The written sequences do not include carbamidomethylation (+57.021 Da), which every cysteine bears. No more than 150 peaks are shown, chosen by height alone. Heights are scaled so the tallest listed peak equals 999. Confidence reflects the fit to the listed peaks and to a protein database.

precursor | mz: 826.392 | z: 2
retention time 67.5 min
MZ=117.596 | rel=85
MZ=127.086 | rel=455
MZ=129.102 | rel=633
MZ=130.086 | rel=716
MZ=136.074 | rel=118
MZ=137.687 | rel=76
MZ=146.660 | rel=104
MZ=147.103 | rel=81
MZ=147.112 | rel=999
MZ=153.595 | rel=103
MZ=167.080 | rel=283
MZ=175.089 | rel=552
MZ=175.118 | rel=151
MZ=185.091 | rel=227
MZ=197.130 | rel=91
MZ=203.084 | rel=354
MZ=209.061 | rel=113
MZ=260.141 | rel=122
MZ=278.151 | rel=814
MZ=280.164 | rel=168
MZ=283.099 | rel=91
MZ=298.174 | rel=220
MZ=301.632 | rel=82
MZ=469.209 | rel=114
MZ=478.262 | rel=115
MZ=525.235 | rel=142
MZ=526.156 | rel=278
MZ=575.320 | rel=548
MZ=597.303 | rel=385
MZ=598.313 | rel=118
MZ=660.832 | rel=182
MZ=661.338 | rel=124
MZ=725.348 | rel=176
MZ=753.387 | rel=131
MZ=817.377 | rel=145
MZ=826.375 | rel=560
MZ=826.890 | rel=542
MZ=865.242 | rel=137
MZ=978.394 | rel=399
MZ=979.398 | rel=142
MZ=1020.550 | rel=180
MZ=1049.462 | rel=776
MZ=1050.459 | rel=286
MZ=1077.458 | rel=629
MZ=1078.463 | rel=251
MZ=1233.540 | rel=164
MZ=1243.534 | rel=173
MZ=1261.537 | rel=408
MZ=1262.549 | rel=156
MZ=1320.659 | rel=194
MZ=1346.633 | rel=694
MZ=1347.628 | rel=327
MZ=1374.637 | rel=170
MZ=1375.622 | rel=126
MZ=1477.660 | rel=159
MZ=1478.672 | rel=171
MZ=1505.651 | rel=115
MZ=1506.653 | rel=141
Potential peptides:
* AMEGDQGPLGVPSIMK, carrying a sodium ion in place of a proton (+21.982 Da) at an undetermined site	high
From protein: Elongation factor Tu (tufB, A0A0K2G9S8) | Position in protein: 183-198 | Organism: Nitrospira moscoviensis | Measured neutral mass: 1650.769 Da
Fragment assignments: 129.102 y1-H2O, 130.086 y1-NH3, 147.112 y1, 167.080 int PS-H2O, 175.089 a2, 185.091 int PS, 203.084 b2, 260.141 y2-H2O, 278.151 y2, 280.164 int PSI-H2O, 298.174 int PSI, 478.262 y4, 526.156 b5, 575.320 y5, 660.832 y13++, 661.338 y13++ isotope, 725.348 y14++, 817.377 prec-H2O++, 978.394 b10, 979.398 b10 isotope, 1049.462 a11, 1050.459 a11 isotope, 1077.458 b11, 1078.463 b11 isotope, 1233.540 a13, 1243.534 b13-H2O, 1261.537 b13, 1262.549 b13 isotope, 1320.659 y13, 1346.633 a14, 1347.628 a14 isotope, 1374.637 b14, 1505.651 b15, 1506.653 b15 isotope

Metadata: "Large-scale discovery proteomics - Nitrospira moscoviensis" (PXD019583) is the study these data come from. Taxon: Nitrospira moscoviensis. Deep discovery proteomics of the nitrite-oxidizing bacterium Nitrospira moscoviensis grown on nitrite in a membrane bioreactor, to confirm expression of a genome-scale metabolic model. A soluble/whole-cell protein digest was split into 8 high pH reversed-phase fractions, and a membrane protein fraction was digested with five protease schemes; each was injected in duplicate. Recorded for this sample: run type: fraction series; strain: M-1; genome: NZ_CP011801.1; material: cells; medium: NOB mineral salts medium with nitrite; setting: membrane bioreactor, steady state; extract: soluble protein fraction, high pH reversed-phase fractionated; fraction: high pH fraction 4. The protease here was trypsin. Instrument for these spectra: Q Exactive.